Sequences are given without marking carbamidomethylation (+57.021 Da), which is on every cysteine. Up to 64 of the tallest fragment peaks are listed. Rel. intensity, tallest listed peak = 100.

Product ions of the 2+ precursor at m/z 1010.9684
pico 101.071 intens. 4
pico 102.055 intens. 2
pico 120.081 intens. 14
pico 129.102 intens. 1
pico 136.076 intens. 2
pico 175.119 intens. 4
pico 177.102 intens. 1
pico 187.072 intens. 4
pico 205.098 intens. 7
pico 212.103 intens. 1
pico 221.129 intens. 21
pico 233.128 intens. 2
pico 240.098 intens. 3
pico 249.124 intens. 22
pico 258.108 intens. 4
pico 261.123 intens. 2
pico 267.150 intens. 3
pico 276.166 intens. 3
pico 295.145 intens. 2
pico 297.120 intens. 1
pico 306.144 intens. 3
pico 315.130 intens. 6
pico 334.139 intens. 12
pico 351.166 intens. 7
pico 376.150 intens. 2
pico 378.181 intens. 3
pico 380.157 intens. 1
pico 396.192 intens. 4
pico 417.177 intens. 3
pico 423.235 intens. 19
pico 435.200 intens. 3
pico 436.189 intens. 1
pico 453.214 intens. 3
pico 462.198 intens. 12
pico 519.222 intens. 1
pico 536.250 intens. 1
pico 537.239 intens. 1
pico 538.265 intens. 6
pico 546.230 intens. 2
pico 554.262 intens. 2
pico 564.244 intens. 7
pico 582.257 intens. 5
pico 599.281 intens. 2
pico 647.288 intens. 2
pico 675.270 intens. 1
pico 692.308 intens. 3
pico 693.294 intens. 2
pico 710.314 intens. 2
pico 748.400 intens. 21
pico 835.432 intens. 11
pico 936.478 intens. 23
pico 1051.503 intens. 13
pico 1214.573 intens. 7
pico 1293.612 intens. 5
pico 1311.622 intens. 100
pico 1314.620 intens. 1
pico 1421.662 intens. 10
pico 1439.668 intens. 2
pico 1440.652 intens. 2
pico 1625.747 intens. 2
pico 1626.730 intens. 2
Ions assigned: imm(Q) = 101.07, imm(E) = 102.06, imm(F) = 120.08, imm(Y) = 136.08, y1 = 175.12, int. FG-CO = 177.10, int. GE = 187.07, int. FG = 205.10, a2 = 221.13, int. PY-CO = 233.13, int. EQ-H2O = 240.10, b2 = 249.12, int. EQ = 258.11, int. PY = 261.12, int. FF-CO = 267.15, y2 = 276.17, int. FF = 295.15, int. GEQ-H2O = 297.12, int. GEQ = 315.13, int. FGE = 334.14, int. PYD = 376.15, b3-H2O = 378.18, b3 = 396.19, y3 = 423.24, b4-H2O = 435.20, b4 = 453.21, int. FGEQ = 462.20, y4 = 538.27, a5 = 554.26, b5-H2O = 564.24, b5 = 582.26, y10-NH3++ = 599.28, b6-H2O = 692.31, b6-NH3 = 693.29, b6 = 710.31, y6 = 748.40, y7 = 835.43, y8 = 936.48, y9 = 1051.50, y10 = 1214.57, y11-H2O = 1293.61, y11 = 1311.62, y12-H2O = 1421.66, y14 = 1625.75
Top candidate: TFFGEQPYDTSPIDFTR (secure, 99%)
Mods: none; Elemental formula: C93H129N21O30; Calculated mass: 2019.9214 Da; Precursor mass error: +0.4 ppm; Matched intensity: 92%; Precursor neutral mass: 2019.922 Da; Order not shown by the fragments: T1-F2, P12-I13

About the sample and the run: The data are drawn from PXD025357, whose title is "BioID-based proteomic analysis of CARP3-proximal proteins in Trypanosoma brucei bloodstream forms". The sample was taken from Trypanosoma brucei. The sample: material: cells; time: bloodstream form. For digestion, trypsin was used. Run on Q Exactive. Processing: isotope clusters collapsed and converted to charge 1; other peaks left as measured.